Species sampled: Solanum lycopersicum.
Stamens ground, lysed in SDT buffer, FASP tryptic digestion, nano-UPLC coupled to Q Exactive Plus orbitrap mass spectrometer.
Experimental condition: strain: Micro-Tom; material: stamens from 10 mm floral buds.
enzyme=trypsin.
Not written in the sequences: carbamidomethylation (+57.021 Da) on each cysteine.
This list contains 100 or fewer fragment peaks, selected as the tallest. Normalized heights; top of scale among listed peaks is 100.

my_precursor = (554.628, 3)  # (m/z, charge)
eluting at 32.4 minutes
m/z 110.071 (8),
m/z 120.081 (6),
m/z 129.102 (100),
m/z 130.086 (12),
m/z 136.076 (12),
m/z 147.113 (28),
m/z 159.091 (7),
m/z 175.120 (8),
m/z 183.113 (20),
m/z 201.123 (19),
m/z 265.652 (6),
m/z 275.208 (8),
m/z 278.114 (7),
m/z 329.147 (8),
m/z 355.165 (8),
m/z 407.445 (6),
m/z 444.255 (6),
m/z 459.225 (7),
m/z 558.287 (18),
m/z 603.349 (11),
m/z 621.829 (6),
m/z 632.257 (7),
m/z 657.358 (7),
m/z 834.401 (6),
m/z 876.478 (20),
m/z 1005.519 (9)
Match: GKEGSVVESSVNDVKK (confidence 90%)
Modified residues: none
Formula: C69H120N20O27
Intensity explained: 65%
Bonds covered: 7 of 15
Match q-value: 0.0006
Protein's organism: Solanum lycopersicum
Precursor neutral mass: 1660.862 Da
Residues whose order the peaks leave open: G1-S5, S9-V11, N12-V14
Annotated peaks: y1-H2O (129.102); y1-NH3 (130.086); y1 (147.113); y2 (275.208); int VND (329.147); b4-NH3 (355.165); b5 (459.225); b6 (558.287); y5 (603.349); b7 (657.358); y8 (876.478); y9 (1005.519)